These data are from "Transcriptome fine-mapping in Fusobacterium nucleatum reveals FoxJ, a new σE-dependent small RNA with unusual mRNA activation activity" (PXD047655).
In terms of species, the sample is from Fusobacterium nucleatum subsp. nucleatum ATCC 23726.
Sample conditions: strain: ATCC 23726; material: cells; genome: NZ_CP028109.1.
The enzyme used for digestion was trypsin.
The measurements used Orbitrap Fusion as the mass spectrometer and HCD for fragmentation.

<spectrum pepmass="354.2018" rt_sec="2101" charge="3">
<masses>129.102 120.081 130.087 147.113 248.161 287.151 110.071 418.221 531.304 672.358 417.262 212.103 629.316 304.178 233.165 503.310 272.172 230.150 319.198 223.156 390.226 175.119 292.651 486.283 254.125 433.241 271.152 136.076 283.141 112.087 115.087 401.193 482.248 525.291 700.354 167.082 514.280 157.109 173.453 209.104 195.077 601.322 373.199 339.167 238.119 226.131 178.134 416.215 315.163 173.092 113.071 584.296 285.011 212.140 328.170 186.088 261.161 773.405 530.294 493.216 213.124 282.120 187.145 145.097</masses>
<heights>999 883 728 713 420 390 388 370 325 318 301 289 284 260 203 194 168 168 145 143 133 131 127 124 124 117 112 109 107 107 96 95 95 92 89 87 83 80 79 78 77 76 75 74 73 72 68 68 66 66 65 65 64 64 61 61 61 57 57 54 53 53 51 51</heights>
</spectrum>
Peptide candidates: {"LFRNPNATK": 0.99}
PTMs: none
Chemical formula: C47H77N15O13
Share of listed intensity explained: 54%
Cleavages seen: 7 of 8
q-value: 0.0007
Observed mass: 1059.584 Da
Residues the ladder does not order: L1-F2
Ion assignments: [(112.087, "immonium R-17"), (120.081, "immonium F"), (129.102, "y1-18"), (130.087, "y1-17"), (147.113, "y1"), (230.150, "y2-18"), (233.165, "a2"), (248.161, "y2"), (261.161, "b2"), (283.141, "internal PNA"), (319.198, "y3"), (416.215, "y4-17"), (417.262, "b3"), (418.221, "internal FRN"), (433.241, "y4"), (482.248, "internal RNPN"), (503.310, "a4"), (514.280, "b4-17"), (530.294, "y5"), (531.304, "b4")]